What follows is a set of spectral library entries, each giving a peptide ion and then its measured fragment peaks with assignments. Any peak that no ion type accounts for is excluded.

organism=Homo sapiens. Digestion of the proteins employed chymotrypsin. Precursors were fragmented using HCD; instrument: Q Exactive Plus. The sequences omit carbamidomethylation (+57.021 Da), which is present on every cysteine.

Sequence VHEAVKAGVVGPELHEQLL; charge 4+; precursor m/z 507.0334
101.071 19 Imm-Q
102.055 11 Imm-E
110.072 65 Imm-H
132.102 100 y1+
209.139 12 a2+
237.135 95 b2+
245.185 9 y2+
366.178 19 b3+
437.214 15 b4+
446.256 25 b9++
495.788 14 b10++
536.285 26 b5+
551.627 16 b16+++
594.314 27 b17+++
637.348 15 b13++
693.892 14 b14++
826.936 12 b16++
Match probability: 99%

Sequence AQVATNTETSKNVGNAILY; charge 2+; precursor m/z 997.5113
101.071 5 Imm-Q
171.113 5 VA internal
172.072 4 GN internal
182.081 7 y1+
183.076 15 b2-NH3+
185.128 6 AI internal
199.181 9 IL-CO internal
200.103 100 b2+
227.176 14 IL internal
243.109 17 GNA internal
271.140 6 NVG internal
282.144 5 b3-NH3+
295.165 26 y2+
299.171 68 b3+
353.182 5 b4-NH3+
356.193 13 GNAI internal
370.209 20 b4+
453.248 6 b5-H2O+
471.258 10 b5+
567.288 7 b6-H2O+
585.297 4 b6+
623.309 4 b12++
668.331 4 b7-H2O+
669.324 5 b7-NH3+
686.340 8 b7+
701.354 6 b14++
749.369 5 b15-H2O++
749.858 8 b15-NH3++
758.374 13 b15++
784.886 15 b16-H2O++
785.379 25 b16-NH3++
793.891 53 b16++
797.383 5 b8-H2O+
798.362 5 b8-NH3+
804.393 5 y15-NH3++
815.394 5 b8+
841.422 4 b17-H2O++
850.430 6 b17++
899.416 4 b9-NH3+
985.461 5 b10-H2O+
1179.638 5 y11+
1245.620 7 b12+
1308.656 4 y12+
1344.677 15 b13+
1384.657 4 b14-NH3+
1401.701 6 b14+
1409.706 4 y13+
1515.736 4 b15+
1523.759 5 y14+
1586.755 5 b16+
1624.796 6 y15+
Match probability: 99%

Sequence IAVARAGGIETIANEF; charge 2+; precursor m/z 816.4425
102.055 22 Imm-E
120.081 74 Imm-F
157.133 26 a2+
166.086 32 y1+
185.129 64 b2+
186.087 48 AGG internal
242.150 24 AVA internal
277.118 100 y2-H2O+
284.196 18 b3+
295.128 24 y2+
299.172 16 IAN internal
315.130 59 ANE internal
392.145 12 y3-NH3+
409.170 19 y3+
463.182 15 y4-NH3+
469.775 12 b10++
480.208 14 y4+
520.298 55 b11++
567.837 19 b12-H2O++
639.400 13 b7+
696.419 16 b8+
733.901 40 b15++
781.509 17 a9+
809.501 45 b9+
938.542 67 b10+
1011.600 17 a11+
1021.581 45 b11-H2O+
1039.590 92 b11+
1124.678 58 a12+
1152.674 86 b12+
1195.718 29 a13+
1223.712 82 b13+
1337.752 36 b14+
Match probability: 99%

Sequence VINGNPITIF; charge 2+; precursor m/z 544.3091
120.081 100 Imm-F
166.086 95 y1+
172.071 7 NG internal
183.149 17 PI-CO internal
185.164 65 a2+
187.144 52 IT-CO internal
197.128 3 IT-H2O internal
211.143 9 PI internal
213.159 32 b2+
215.138 32 IT internal
228.134 5 IN internal
279.170 30 y2+
285.155 2 ING internal
286.114 27 NGN internal
294.180 41 PIT-H2O internal
312.191 22 PIT internal
325.186 3 NPI internal
327.201 9 b3+
380.217 2 y3+
383.167 4 NGNP internal
384.222 4 b4+
399.197 7 INGN internal
425.276 5 PITI internal
470.270 6 a5+
480.257 2 b5-H2O+
481.238 16 b5-NH3+
498.266 47 b5+
572.343 2 y5-H2O+
578.291 12 b6-NH3+
590.352 4 y5+
595.319 15 b6+
691.376 6 b7-NH3+
708.403 5 b7+
791.439 16 b8-H2O+
809.449 5 b8+
Match probability: 99%

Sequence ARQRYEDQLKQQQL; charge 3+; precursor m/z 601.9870
101.071 30 Imm-Q
132.102 10 y1+
136.076 6 Imm-Y
211.119 6 b2-NH3+
242.149 32 y2-H2O+
243.133 26 y2-NH3+
260.160 12 y2+
402.709 8 b6++
460.222 94 b7++
524.251 28 b8++
580.793 100 b9++
595.977 7 p-H2O+++
596.311 89 p-NH3+++
644.841 55 b10++
699.865 25 b11-H2O++
700.360 57 b11-NH3++
708.870 48 b11++
764.385 29 b12-NH3++
772.897 48 b12++
868.484 5 y7-NH3+
919.428 9 b7+
Match probability: 99%